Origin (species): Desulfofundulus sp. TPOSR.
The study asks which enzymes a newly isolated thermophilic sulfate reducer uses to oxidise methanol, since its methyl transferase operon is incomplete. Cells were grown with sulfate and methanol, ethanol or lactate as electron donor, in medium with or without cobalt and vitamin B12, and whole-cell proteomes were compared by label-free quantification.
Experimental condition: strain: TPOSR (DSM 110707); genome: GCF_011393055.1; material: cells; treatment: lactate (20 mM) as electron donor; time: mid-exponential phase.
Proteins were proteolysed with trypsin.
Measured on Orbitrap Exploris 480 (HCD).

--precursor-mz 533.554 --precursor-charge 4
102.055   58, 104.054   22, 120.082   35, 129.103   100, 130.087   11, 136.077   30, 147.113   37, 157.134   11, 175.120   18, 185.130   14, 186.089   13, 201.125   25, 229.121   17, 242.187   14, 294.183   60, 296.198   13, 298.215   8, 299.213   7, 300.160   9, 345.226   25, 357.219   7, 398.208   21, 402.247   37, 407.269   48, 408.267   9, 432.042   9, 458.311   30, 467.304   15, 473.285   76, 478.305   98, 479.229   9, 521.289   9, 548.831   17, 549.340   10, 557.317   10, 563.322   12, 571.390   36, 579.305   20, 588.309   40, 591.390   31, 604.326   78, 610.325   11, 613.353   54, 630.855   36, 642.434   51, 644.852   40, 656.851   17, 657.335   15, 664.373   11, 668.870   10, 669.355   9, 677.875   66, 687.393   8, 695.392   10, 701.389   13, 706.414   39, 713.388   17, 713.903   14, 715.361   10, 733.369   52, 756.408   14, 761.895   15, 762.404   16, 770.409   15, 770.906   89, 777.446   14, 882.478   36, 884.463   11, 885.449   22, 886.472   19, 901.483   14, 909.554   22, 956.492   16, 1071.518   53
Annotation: 147.113 [y1 +K] | 294.183 [y2 +F] | 407.269 [y3 +L] | 478.305 [y4 +A] | 591.390 [y5 +L] | 296.198 [y5^2] | 706.414 [y6 +D] | 777.446 [y7 +A] | 229.121 [b2 +LD] | 467.304 [b8^2] | 548.831 [b9^2 +Y] | 613.353 [b10^2 +E] | 677.875 [b11^2 +E] | 713.388 [b12^2 +A] | 770.906 [b13^2 +D] | 129.103 [y1-H2O] | 130.087 [y1-NH3] | 549.340 [b5-H2O] | 402.247 [b7-NH3^2] | 668.870 [b11-H2O^2] | 669.355 [b11-NH3^2] | 761.895 [b13-H2O^2] | 762.404 [b13-NH3^2] | 201.125 [a2] | 157.134 [int(LA-CO)] | 185.130 [int(LA)] | 242.187 [int(LK)] | 298.215 [int(LAL)] | 756.408 [int(PRPLYE)] | 102.055 [immonium E] | 120.082 [immonium F] | 136.077 [immonium Y]
First choice: LDLKPRPLYEEADLALFK
Reliability: 99%
Other possibilities: none found
Modifications: none
Elemental formula: C100H159N23O28
Explained intensity: 52%
Bonds covered: 11 of 17
Protein match: M18 family aminopeptidase (SAMN02745219_00808, A0A1M6D3I5)
Residues: 109-126
Observed mass: 2130.187 Da
Another precursor seems to contribute: KAVEDGGLNKYLLEMANIR, 4+, precursor 534.29. Ions: 175.120 [y1] | 473.285 [y4] | 604.326 [y5] | 733.369 [y6] | 770.409 [b8]